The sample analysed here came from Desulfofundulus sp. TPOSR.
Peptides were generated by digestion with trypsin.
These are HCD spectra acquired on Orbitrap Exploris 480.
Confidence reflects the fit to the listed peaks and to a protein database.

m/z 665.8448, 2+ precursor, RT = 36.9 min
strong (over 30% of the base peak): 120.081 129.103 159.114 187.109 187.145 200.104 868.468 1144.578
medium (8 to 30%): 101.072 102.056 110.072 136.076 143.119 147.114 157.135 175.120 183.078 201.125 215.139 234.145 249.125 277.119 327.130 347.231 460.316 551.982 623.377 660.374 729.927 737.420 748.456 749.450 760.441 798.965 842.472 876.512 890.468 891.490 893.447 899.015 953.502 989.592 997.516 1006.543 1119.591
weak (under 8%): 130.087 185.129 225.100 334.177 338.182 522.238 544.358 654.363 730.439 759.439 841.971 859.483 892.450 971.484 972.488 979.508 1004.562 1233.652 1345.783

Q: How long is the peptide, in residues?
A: It has 11 residues.

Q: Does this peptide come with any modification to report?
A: None.

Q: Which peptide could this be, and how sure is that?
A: SVFEMNYLLSK [99%]

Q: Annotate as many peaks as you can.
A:
- 102.056: Imm-E
- 120.081: Imm-F
- 129.103: y1-H2O
- 130.087: y1-NH3
- 136.076: Imm-Y
- 147.114: y1
- 159.114: a2
- 187.109: b2
- 201.125: internal-LS
- 234.145: y2
- 249.125: internal-FE-CO
- 277.119: internal-FE
- 334.177: b3
- 347.231: y3
- 460.316: y4
- 522.238: internal-MNYL
- 623.377: y5
- 737.420: y6
- 868.468: y7
- 979.508: y8-H2O
- 997.516: y8
- 1144.578: y9

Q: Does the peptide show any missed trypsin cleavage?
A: No missed cleavages.

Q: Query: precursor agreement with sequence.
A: The error is +8.4 ppm relative to the theoretical m/z of 665.8392.

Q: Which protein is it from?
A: Acetoin utilization protein AcuB (SAMN02745219_02864, A0A1M6KF41, Desulfofundulus thermosubterraneus), residues 64 to 74.

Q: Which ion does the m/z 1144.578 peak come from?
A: The ion y9 accounts for m/z 1144.578: the last 9 residues (FEMNYLLSK), charge 1+.